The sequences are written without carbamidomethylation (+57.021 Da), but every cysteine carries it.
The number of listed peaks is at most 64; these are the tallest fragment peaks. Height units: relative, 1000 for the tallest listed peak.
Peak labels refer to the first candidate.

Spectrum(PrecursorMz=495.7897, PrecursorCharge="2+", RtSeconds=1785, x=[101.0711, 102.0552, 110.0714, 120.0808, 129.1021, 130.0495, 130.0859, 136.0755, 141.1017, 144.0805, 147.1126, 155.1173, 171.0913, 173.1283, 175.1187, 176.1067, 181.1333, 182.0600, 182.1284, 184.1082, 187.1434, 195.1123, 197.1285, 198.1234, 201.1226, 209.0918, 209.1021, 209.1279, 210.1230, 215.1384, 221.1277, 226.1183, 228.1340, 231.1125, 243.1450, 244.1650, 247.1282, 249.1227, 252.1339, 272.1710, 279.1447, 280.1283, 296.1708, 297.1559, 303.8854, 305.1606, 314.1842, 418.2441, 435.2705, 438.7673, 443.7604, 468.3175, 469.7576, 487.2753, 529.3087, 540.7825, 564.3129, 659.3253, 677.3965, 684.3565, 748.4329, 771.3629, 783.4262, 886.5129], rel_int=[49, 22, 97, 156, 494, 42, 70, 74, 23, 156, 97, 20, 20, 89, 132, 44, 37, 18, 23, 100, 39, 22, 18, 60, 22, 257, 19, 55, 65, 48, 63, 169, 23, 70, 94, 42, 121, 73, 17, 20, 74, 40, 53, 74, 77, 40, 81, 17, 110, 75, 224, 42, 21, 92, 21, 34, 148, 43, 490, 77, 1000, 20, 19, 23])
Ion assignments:
y6 748.4329
y5 677.3965
b2-17 226.1183
F immonium 120.0808
y4 564.3129
y1 175.1187
y3 435.2705
b2 243.1450
precursor-17(2+) 487.2753
b3 314.1842
y7(2+) 438.7673
b3-17 297.1559
b3-18 296.1708
y2-17 305.1606
E immonium 102.0552
y3-17 418.2441
Peptide: NKALELFR (confidence 99%)
Modified residues: none
Molecular formula: C45H75N13O12
Calculated monoisotopic mass: 989.5658 Da
Precursor error: -1.0 ppm
Explained intensity: 46%
Protein: Myoglobin (MB, P02144)
Residues: 133-140
Order not fixed by the main ion series: L6-F7

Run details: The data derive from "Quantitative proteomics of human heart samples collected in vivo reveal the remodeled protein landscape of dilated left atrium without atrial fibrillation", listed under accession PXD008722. Source species: Homo sapiens. The sample: material: right atrium biopsy; clinical group: mitral valve regurgitation; fraction: 2. Enzymatic digestion was performed using trypsin. Spectra were acquired by HCD fragmentation; the instrument was Q Exactive.